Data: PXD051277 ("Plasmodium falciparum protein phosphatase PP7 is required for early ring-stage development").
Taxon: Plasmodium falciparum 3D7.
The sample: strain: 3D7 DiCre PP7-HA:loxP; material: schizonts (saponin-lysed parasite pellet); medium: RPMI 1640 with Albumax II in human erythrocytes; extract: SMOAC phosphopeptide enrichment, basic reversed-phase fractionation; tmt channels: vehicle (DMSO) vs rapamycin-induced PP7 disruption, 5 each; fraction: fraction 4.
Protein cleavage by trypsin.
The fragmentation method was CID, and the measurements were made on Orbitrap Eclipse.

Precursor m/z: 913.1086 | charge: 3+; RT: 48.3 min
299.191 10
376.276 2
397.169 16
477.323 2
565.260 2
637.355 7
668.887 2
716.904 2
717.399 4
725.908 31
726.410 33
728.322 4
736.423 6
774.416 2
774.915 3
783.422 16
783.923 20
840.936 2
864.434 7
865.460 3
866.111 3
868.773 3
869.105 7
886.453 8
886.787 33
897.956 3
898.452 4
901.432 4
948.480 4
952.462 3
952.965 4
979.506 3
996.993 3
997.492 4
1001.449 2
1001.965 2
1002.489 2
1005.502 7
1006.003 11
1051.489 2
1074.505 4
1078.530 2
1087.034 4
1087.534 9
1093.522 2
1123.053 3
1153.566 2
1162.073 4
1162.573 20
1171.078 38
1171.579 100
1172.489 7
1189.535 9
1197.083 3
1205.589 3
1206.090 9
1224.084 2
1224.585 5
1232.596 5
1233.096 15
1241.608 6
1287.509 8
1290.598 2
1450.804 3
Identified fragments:
376.28,y1
397.17,b1
477.32,y2
565.26,b3
637.36,y3
668.89,y7++
716.90,y8-H2O++
717.40,y8-NH3++
725.91,y8++
726.41,y8++ M+1
728.32,b4
736.42,y4
774.42,y9-H2O++
774.92,y9-NH3++
783.42,y9++
783.92,y9++ M+1
840.94,y10++
865.46,y5
897.96,y11++
898.45,y11++ M+1
948.48,y12++
952.46,b13-H3PO4++
952.97,b13-H3PO4++ M+1
979.51,y6
996.99,y13-NH3++
997.49,y13-NH3++ M+1
1001.45,b13++
1005.50,y13++
1006.00,y13++ M+1
1074.51,b8-H3PO4
1078.53,y14-NH3++
1087.03,y14++
1087.53,y14++ M+1
1162.07,y16-H2O++
1162.57,y16-NH3++
1171.08,y16++
1171.58,y16++ M+1
1172.49,b8
1189.54,b9-H3PO4
1287.51,b9
1450.80,y8
Top hit: (+229.16)-S(+79.97)PAYNTNDDNK(+229.16)NEVC(+57.02)TK(+229.16) [confident, 99%]
Explained intensity: 75%
Cleavages seen: 15 of 16
Source protein: RING-type E3 ubiquitin transferase (PF3D7_1233600, Q8I586)